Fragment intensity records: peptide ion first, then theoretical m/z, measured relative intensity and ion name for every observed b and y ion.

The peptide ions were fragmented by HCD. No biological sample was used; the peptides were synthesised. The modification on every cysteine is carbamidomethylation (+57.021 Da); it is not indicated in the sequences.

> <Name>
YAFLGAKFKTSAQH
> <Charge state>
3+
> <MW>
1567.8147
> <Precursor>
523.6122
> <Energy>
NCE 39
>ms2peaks
156.08;100% y1
235.11;41% b2
284.14;5% y2
355.17;5% y3
382.18;6% b3
442.20;9% y4
473.76;4% y8++
509.28;3% y9++
537.79;15% y10++
543.25;15% y5
594.33;10% y11++
667.86;5% y12++
671.35;12% y6
703.38;3% y13++
818.42;16% y7
946.51;4% y8
1017.55;1% y9
1074.57;7% y10
1187.65;1% y11

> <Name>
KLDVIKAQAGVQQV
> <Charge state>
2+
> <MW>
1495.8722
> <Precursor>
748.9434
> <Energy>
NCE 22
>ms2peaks
242.19;7% b2
246.14;26% y2
357.21;11% b3
374.20;21% y3
456.28;13% b4
530.29;9% y5
562.35;4% b11++
569.37;26% b5
601.33;13% y6
626.37;30% b12++
684.90;5% y13++
690.40;100% b13++
697.46;18% b6
729.39;10% y7
768.50;7% b7
800.43;13% y8
896.56;14% b8
928.52;19% y9
967.59;15% b9
1024.61;6% b10
1041.61;10% y10
1123.68;35% b11
1140.67;11% y11
1251.74;27% b12
1255.70;12% y12
1368.78;5% y13

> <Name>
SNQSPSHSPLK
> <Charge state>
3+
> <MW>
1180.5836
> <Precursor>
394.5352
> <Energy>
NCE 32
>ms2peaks
147.11;100% y1
202.08;54% b2
222.64;3% y4++
260.20;24% y2
291.17;24% y5++
330.14;10% b3
334.69;14% y6++
357.25;88% y3
383.22;91% y7++
417.17;3% b4
426.73;36% y8++
444.28;76% y4
547.78;3% y10++
581.34;30% y5
668.37;52% y6
765.43;79% y7
852.46;11% y8

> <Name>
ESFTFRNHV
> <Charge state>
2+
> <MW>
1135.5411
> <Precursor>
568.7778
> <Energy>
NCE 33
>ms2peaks
118.09;4% y1
217.08;22% b2
255.15;23% y2
336.68;4% y5++
364.15;3% b3
369.19;7% y3
387.21;14% y6++
460.74;22% y7++
504.26;28% y8++
510.24;28% b8++
525.29;16% y4
672.36;56% y5
768.37;9% b6
773.41;100% y6
882.41;28% b7
920.47;46% y7
1007.51;14% y8
1019.47;12% b8

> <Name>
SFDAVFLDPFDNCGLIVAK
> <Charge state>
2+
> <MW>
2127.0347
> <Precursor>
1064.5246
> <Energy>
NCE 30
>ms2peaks
147.11;8% y1
218.15;17% y2
235.11;17% b2
317.22;17% y3
350.13;64% b3
421.17;73% b4
430.30;10% y4
520.24;30% b5
543.39;2% y5
600.41;6% y6
617.32;10% y11++
667.31;12% b6
760.44;6% y7
780.39;6% b7
874.48;16% y8
989.51;10% y9
1136.58;4% y10
1233.63;100% y11
1348.66;44% y12
1461.74;19% y13
1608.81;27% y14

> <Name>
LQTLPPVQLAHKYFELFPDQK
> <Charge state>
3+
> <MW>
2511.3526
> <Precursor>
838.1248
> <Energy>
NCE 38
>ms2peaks
147.11;18% y1
242.15;100% b2
275.17;35% y2
343.20;43% b3
390.20;14% y3
487.25;96% y4
634.32;21% y5
747.40;8% y6
818.43;6% y13++
980.52;5% y16++
1023.51;7% y8
1029.05;23% y17++
1314.67;5% y10
1451.73;6% y11

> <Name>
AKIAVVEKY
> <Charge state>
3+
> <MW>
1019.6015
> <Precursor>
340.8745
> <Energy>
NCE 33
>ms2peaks
182.08;25% y1
200.14;52% b2
269.65;4% y4++
310.18;100% y2
313.22;58% b3
384.26;75% b4
439.22;38% y3
483.33;26% b5
538.29;22% y4

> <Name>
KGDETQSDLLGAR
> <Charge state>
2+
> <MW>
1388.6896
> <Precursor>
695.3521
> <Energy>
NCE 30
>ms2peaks
175.12;38% y1
186.12;18% b2
246.16;6% y2
301.15;49% b3
303.18;44% y3
330.15;4% b6++
416.26;26% y4
430.19;23% b4
480.76;1% y9++
487.72;2% b9++
529.35;100% y5
531.24;16% b5
572.78;3% b11++
631.30;5% y12++
644.37;23% y6
659.30;14% b6
731.40;78% y7
746.33;6% b7
859.46;51% y8
861.36;36% b8
960.51;71% y9
974.44;10% b9
1087.53;12% b10
1089.55;38% y10
1144.55;4% b11
1204.58;28% y11
1215.59;7% b12
1261.60;75% y12

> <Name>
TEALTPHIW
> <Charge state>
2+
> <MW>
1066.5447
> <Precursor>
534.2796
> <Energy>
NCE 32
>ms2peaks
205.10;6% y1
231.10;100% b2
302.13;42% b3
318.18;8% y2
327.17;1% y5++
375.69;3% b7++
383.72;1% y6++
415.22;3% b4
419.23;1% y7++
432.23;1% b8++
455.24;28% y3
516.27;1% b5
552.29;73% y4
613.32;1% b6
653.34;20% y5
750.38;2% b7
766.42;11% y6
837.46;45% y7
863.46;1% b8
966.50;3% y8

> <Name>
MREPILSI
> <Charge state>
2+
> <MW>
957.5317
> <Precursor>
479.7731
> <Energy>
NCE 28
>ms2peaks
132.10;44% y1
219.13;100% y2
257.63;4% b4++
288.15;5% b2
314.17;2% b5++
332.22;4% y3
370.71;3% b6++
414.23;5% b7++
417.19;11% b3
514.24;11% b4
627.33;88% b5
740.41;95% b6
827.44;33% b7

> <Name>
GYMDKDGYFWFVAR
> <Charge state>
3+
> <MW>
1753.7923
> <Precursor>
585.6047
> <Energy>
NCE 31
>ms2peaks
175.12;13% y1
221.09;12% b2
246.16;15% y2
246.65;2% y4++
339.69;5% y5++
345.22;35% y3
352.13;1% b3
413.22;1% y6++
467.16;2% b4
492.29;100% y4
595.25;3% b5
632.26;1% b10++
644.83;10% y10++
678.37;71% y5
702.34;10% y11++
710.28;10% b6
767.30;6% b7
767.86;15% y12++
825.44;21% y6
930.37;21% b8
988.50;2% y7
1045.53;9% y8
1077.43;18% b9
1160.55;9% y9
1263.51;2% b10

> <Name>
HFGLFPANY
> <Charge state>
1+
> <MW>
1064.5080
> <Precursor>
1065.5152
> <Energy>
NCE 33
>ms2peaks
182.08;1% y1
285.13;74% b2
296.12;14% y2
342.16;31% b3
367.16;4% y3
455.24;88% b4
464.21;62% y4
602.31;100% b5
611.28;24% y5
699.36;5% b6
770.40;9% b7
781.39;2% y7
884.44;9% b8
928.46;1% y8

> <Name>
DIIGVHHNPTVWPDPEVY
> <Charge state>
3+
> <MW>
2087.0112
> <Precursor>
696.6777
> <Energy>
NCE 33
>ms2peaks
182.08;100% y1
229.12;14% b2
281.15;54% y2
342.20;4% b3
399.22;6% b4
443.73;3% b8++
492.26;3% b9++
498.29;1% b5
507.24;6% y4
542.78;27% b10++
592.31;32% b11++
635.35;6% b6
685.35;33% b12++
733.88;10% b13++
772.41;10% b7
791.39;35% b14++
839.92;3% b15++
886.45;22% b8
904.44;7% b16++
983.51;4% b9
1084.55;7% b10
1183.62;30% b11
1369.70;16% b12